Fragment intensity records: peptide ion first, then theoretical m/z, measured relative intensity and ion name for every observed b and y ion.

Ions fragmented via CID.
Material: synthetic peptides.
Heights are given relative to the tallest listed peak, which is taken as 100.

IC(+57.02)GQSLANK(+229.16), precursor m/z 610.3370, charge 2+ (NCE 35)
BEGIN PEAKS
274.122 | 74 <b2>;
331.143 | 5 <b3>;
376.276 | 39 <y1>;
381.240 | 2 <y5^2>;
445.269 | 3 <y6^2>;
459.202 | 22 <b4>;
473.780 | 10 <y7^2>;
490.319 | 67 <y2>;
546.234 | 20 <b5>;
553.795 | 25 <y8^2>;
561.356 | 100 <y3>;
659.318 | 25 <b6>;
674.440 | 28 <y4>;
730.355 | 17 <b7>;
761.472 | 44 <y5>;
844.398 | 9 <b8>;
889.530 | 5 <y6>;
946.552 | 75 <y7>
END PEAKS

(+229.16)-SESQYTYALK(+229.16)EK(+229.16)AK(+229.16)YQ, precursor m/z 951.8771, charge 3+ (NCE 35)
BEGIN PEAKS
317.202 | 8 <b1>;
446.245 | 26 <b2>;
533.277 | 10 <b3>;
548.350 | 26 <y5^2>;
612.871 | 10 <y6^2>;
661.335 | 28 <b4>;
667.398 | 26 <y3>;
738.435 | 31 <y4>;
791.500 | 28 <y7^2>;
815.448 | 31 <b10^2>;
824.399 | 28 <b5>;
848.042 | 28 <y8^2>;
879.969 | 41 <b11^2>;
883.561 | 38 <y9^2>;
925.446 | 23 <b6>;
965.092 | 15 <y10^2>;
1015.616 | 49 <y11^2>;
1058.598 | 31 <b12^2>;
1088.510 | 26 <b7>;
1094.117 | 23 <b13^2>;
1095.693 | 44 <y5>;
1097.148 | 44 <y12^2>;
1159.547 | 33 <b8>;
1161.177 | 26 <y13^2>;
1204.693 | 100 <y14^2>;
1224.735 | 33 <y6>;
1269.215 | 41 <y15^2>;
1272.631 | 36 <b9>;
1354.277 | 5 <b15^2>;
1581.993 | 10 <y7>;
1629.889 | 8 <b10>;
1695.077 | 5 <y8>;
1758.931 | 13 <b11>;
1766.114 | 3 <y9>
END PEAKS

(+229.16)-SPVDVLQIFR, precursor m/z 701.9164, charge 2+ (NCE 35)
BEGIN PEAKS
317.202 | 29 <b1>;
322.187 | 2 <y2>;
435.271 | 3 <y3>;
513.323 | 6 <b3>;
543.819 | 1 <y9^2>;
563.330 | 4 <y4>;
628.350 | 100 <b4>;
676.414 | 6 <y5>;
727.419 | 21 <b5>;
775.482 | 100 <y6>;
840.503 | 11 <b6>;
890.509 | 7 <y7>;
968.561 | 19 <b7>;
989.578 | 3 <y8>;
1081.646 | 10 <b8>;
1086.631 | 67 <y9>;
1228.714 | 9 <b9>
END PEAKS